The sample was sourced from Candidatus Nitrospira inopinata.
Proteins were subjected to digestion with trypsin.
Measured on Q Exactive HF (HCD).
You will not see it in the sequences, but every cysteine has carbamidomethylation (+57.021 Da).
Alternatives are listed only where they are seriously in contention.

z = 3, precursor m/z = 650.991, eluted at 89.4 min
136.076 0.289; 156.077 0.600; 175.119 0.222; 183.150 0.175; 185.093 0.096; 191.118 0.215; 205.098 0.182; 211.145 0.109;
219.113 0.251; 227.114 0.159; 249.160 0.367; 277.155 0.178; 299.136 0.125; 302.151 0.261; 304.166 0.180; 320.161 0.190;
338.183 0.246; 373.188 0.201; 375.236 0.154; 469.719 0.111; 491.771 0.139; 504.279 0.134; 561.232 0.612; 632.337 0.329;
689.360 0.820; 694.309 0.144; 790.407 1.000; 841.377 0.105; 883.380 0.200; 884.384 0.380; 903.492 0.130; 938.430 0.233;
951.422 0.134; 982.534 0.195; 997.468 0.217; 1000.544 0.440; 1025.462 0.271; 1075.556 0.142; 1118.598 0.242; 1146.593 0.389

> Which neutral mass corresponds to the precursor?
By the relation M = (m/z − 1.00728) × 3, M is 1949.951 Da.

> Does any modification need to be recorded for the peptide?
No, none.

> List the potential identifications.
FATAPSNFDPLTGGAESIR (very high)

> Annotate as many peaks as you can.
175.119,y1+
375.236,y3+
504.279,y4+
632.337,y6+
689.360,y7+
790.407,y8+
903.492,y9+
1000.544,y10+
219.113,b2+
320.161,b3+
951.422,b9+
982.534,y10-H2O+
491.771,y10-H2O++
302.151,b3-H2O+
373.188,b4-H2O+
191.118,a2+
183.150,int(PL-CO)
185.093,int(PS)
211.145,int(PL)
299.136,int(PSN)
561.232,int(PSNFD)

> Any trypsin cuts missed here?
It has none.